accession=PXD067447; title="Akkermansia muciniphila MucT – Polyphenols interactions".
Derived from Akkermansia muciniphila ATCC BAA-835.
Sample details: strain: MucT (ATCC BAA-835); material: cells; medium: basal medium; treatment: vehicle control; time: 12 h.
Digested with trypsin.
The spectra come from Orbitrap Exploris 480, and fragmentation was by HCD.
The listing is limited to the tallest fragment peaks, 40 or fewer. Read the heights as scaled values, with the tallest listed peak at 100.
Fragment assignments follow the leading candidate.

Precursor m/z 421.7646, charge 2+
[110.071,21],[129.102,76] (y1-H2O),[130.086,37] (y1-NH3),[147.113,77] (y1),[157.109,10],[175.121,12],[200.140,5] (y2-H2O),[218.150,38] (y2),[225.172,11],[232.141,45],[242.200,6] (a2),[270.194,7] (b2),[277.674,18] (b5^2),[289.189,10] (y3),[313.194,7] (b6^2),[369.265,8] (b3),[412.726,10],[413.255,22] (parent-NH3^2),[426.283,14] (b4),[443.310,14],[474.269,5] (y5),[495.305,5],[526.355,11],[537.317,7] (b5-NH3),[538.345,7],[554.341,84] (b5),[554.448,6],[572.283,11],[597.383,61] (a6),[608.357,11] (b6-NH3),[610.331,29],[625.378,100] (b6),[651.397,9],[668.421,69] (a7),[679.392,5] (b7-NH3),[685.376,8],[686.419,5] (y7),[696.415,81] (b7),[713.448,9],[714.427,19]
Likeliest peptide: RLVGQAAK
Certainty: 99%
Monoisotopic mass: 841.5134 Da | Intensity explained: 76% | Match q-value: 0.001 | Source protein: Chaperone protein DnaK (dnaK, B2UKV6) | Protein positions: 48-55 | Cleavage: one end was not made by the enzyme | Order taken from the database: none